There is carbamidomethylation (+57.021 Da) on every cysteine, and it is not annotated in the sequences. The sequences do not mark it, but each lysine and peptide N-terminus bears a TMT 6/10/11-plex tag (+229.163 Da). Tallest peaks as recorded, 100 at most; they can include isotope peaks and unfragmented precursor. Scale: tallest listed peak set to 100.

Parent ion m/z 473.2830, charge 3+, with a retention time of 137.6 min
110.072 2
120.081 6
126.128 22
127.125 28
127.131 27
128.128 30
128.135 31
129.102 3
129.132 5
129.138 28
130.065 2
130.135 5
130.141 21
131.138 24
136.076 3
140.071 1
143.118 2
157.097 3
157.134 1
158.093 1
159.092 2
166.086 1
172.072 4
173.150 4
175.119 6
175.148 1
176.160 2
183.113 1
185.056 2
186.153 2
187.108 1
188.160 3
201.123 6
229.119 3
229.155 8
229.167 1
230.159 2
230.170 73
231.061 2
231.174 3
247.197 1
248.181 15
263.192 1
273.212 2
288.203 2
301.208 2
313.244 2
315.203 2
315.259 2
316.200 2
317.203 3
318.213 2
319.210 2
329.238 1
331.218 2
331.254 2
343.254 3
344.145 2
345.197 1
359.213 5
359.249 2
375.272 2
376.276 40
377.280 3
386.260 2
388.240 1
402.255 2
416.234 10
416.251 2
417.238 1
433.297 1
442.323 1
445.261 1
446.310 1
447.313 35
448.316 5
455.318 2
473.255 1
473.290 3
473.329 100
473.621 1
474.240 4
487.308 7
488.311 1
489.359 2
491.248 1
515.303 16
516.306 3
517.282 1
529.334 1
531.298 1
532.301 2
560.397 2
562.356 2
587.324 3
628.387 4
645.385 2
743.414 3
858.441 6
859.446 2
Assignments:
y1 +K: 376.276
y2 +A: 447.313
y3 +I: 560.397
b1 +E: 359.213
b2 +G: 416.234
b3 +V: 515.303
b4 +L: 628.387
b5 +D: 743.414
b6 +D: 858.441
y1-NH3: 359.249
a1: 331.218
a2: 388.240
a3: 487.308
LDD internal: 344.145
intact tag: 230.170
reporter: 126.128
reporter: 127.125
reporter: 127.131
reporter: 128.128
reporter: 128.135
reporter: 129.132
reporter: 129.138
reporter: 130.135
reporter: 130.141
reporter: 131.138
intact tag iso1: 231.174
y1 iso1: 377.280
b2 iso1: 417.238
y2 iso1: 448.316
a3 iso1: 488.311
b3 iso1: 516.306
b6 iso1: 859.446
Match: EGVLDDIAK - very strong, 99%
Chemical formula: C57[13C]8H110N12[15N]2O20; Calculated monoisotopic mass: 1416.8230 Da; Precursor error: +2.9 ppm; Share of listed intensity explained: 63%; Bonds covered: 8 of 8; Protein: WH2 domain-containing protein (EMIHUDRAFT_252747, R1DGZ3); Protein positions: 19-27; Precursor neutral mass: 1416.827 Da; Order not fixed by the main ion series: none

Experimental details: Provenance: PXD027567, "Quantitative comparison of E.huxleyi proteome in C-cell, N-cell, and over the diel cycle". Biological source: Emiliania huxleyi. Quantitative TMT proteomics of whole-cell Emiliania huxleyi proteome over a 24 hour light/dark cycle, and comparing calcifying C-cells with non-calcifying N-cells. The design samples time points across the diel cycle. Peptides were produced with trypsin as the protease. Fragmentation by HCD; spectra measured on Q Exactive HF.